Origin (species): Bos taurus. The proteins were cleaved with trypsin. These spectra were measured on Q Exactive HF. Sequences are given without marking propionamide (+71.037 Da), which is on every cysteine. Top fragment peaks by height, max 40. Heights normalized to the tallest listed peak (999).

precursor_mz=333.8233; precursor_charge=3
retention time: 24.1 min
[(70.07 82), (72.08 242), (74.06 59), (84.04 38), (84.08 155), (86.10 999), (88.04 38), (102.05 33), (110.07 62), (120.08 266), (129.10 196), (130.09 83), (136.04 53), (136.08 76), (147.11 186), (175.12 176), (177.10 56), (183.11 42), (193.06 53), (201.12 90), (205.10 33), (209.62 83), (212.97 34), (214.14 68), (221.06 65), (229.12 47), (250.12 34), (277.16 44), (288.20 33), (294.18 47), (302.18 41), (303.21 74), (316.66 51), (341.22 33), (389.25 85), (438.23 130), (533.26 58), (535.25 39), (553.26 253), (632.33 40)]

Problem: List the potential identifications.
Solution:
1. KCSGDGSFK | firm

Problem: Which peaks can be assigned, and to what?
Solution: 74.06 = y1 2+, 84.08 = imm(K-NH3), 88.04 = imm(D), 120.08 = imm(F), 129.10 = y1-H2O, 130.09 = y1-NH3, 147.11 = y1, 294.18 = y2, 438.23 = y4, 535.25 = y5-H2O, 553.26 = y5

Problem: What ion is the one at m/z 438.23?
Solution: That peak, m/z 438.23, is y4: the last 4 residues (GSFK), charge 1+.

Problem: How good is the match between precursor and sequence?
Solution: Taking 333.8237 as the calculated m/z, the error equals -1.1 ppm.

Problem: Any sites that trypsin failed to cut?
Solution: Number missed: 1, directly after K1.